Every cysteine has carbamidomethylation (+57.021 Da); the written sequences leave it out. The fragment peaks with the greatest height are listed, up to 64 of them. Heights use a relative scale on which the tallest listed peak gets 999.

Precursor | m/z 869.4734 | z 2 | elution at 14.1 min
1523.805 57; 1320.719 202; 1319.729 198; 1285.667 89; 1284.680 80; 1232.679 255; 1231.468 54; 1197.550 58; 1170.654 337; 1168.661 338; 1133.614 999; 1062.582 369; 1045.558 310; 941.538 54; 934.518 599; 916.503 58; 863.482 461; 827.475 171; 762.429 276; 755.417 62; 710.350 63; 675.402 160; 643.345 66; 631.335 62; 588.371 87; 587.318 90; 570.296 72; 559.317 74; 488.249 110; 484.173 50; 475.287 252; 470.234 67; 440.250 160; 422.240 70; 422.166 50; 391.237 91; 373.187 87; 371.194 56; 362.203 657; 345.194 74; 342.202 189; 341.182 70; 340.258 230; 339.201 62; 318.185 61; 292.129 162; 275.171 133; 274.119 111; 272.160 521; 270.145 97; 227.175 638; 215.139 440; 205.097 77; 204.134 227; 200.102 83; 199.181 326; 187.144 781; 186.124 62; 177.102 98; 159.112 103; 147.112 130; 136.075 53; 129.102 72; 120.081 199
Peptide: TLGFSVAQATSSLISAGK, 99%
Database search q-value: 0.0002; Neutral mass: 1736.932 Da; Residues the ladder does not order: T1-L2, F4-S5
Annotation:
1523.805 57 <y16>; 1320.719 202 <?>; 1319.729 198 <?>; 1285.667 89 <?>; 1284.680 80 <?>; 1232.679 255 <y13>; 1231.468 54 <?>; 1197.550 58 <?>; 1170.654 337 <?>; 1168.661 338 <?>; 1133.614 999 <y12>; 1062.582 369 <y11>; 1045.558 310 <y11-NH3>; 941.538 54 <?>; 934.518 599 <y10>; 916.503 58 <y10-H2O>; 863.482 461 <y9>; 827.475 171 <?>; 762.429 276 <y8>; 755.417 62 <?>; 710.350 63 <?>; 675.402 160 <y7>; 643.345 66 <?>; 631.335 62 <?>; 588.371 87 <y6>; 587.318 90 <b6-H2O>; 570.296 72 <?>; 559.317 74 <?>; 488.249 110 <b5-H2O>; 484.173 50 <?>; 475.287 252 <y5>; 470.234 67 <?>; 440.250 160 <?>; 422.240 70 <?>; 422.166 50 <?>; 391.237 91 <?>; 373.187 87 <?>; 371.194 56 <?>; 362.203 657 <y4>; 345.194 74 <?>; 342.202 189 <?>; 341.182 70 <?>; 340.258 230 <?>; 339.201 62 <?>; 318.185 61 <?>; 292.129 162 <int(GFS)>; 275.171 133 <y3>; 274.119 111 <int(GFS-H2O)>; 272.160 521 <b3>; 270.145 97 <?>; 227.175 638 <int(LI)>; 215.139 440 <b2>; 205.097 77 <int(GF)>; 204.134 227 <y2>; 200.102 83 <int(AQ)>; 199.181 326 <int(LI-CO)>; 187.144 781 <a2>; 186.124 62 <y2-H2O>; 177.102 98 <int(GF-CO)>; 159.112 103 <?>; 147.112 130 <y1>; 136.075 53 <?>; 129.102 72 <y1-H2O>; 120.081 199 <imm(F)>

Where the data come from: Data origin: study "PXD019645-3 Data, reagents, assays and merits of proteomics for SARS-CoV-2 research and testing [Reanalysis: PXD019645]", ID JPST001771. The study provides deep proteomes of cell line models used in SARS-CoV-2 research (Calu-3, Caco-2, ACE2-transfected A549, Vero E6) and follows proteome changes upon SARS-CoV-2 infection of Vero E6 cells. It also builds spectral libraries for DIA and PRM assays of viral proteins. Experimental condition: material: cells. Proteolysis was carried out with trypsin. The spectra were recorded on Orbitrap Fusion Lumos.